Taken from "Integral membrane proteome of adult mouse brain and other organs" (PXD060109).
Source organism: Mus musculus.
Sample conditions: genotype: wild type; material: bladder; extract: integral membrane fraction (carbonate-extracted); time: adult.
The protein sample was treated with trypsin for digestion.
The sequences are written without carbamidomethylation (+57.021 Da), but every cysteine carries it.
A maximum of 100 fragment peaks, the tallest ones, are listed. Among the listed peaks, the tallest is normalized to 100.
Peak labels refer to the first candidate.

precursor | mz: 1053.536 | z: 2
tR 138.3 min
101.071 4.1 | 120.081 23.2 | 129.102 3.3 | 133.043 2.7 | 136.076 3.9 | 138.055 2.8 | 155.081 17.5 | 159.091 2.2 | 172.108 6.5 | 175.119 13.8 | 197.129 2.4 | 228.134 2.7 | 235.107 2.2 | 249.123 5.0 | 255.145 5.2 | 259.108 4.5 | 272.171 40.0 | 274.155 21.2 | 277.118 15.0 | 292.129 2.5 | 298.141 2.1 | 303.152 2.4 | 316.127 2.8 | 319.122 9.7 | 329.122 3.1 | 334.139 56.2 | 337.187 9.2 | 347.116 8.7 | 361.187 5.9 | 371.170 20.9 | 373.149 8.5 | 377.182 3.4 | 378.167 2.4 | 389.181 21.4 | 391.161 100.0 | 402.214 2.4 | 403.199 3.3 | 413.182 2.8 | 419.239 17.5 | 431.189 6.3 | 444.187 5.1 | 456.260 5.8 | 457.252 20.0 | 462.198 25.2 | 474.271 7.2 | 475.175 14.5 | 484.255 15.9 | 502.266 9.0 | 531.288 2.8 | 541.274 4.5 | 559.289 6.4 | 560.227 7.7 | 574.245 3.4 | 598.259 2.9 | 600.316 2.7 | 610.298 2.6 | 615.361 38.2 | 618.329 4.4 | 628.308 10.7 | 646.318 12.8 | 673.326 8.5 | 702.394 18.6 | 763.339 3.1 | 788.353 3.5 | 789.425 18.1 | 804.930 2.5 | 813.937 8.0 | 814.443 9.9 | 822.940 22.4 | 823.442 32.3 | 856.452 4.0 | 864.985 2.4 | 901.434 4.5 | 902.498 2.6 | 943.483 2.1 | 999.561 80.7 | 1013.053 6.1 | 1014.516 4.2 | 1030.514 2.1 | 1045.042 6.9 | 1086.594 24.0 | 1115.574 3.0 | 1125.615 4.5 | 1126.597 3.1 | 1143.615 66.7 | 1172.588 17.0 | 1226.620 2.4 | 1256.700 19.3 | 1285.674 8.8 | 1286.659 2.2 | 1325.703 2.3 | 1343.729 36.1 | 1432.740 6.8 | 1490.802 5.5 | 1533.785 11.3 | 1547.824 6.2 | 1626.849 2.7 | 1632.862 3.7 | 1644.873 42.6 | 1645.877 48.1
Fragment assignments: {"y1 +R": 175.119, "y2 +P": 272.171, "y3 +F": 419.239, "y5 +PV": 615.361, "y6 +S": 702.394, "y7 +S": 789.425, "y9 +PL": 999.561, "y10 +S": 1086.594, "y11 +G": 1143.615, "y12 +L": 1256.700, "y13 +S": 1343.729, "y14 +F": 1490.802, "y15 +G": 1547.824, "y16 +P": 1644.873, "y16 2+": 822.940, "b2 +[+27.9949]-TF": 277.118, "b3 +G": 334.139, "b4 +G": 391.161, "b5 +A": 462.198, "b8 +PGF": 763.339, "y2-NH3": 255.145, "y3-NH3": 402.214, "y11-NH3": 1126.597, "y16-H2O": 1626.849, "y16-H2O 2+": 813.937, "b2-H2O": 259.108, "b3-H2O": 316.127, "b4-H2O": 373.149, "b5-H2O": 444.187, "b7-H2O": 598.259, "a2": 249.123, "internal PG": 155.081, "internal PV": 197.129, "internal FS": 235.107, "internal GFS": 292.129, "internal PGFS": 389.181, "internal PGFSL": 502.266, "internal PGFSLG": 559.289, "imm F": 120.081, "y16-H2O 2+ 13C": 814.443, "y16 2+ 13C": 823.442, "y16 13C": 1645.877}
Call: [+27.9949]-TFGGAPGFSLGSPLSSPVFPR 85%; or another sequence or form 15%
PTMs: formylation on the N-terminus | Theoretical neutral mass: 2105.0582 Da | Share of listed intensity explained: 71% | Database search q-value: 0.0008 | Source protein: Desmin (Des, P31001) | Species: Mus musculus | Measured neutral mass: 2105.057 Da | Order not shown by the fragments: T1-F2, P13-L14, P17-V18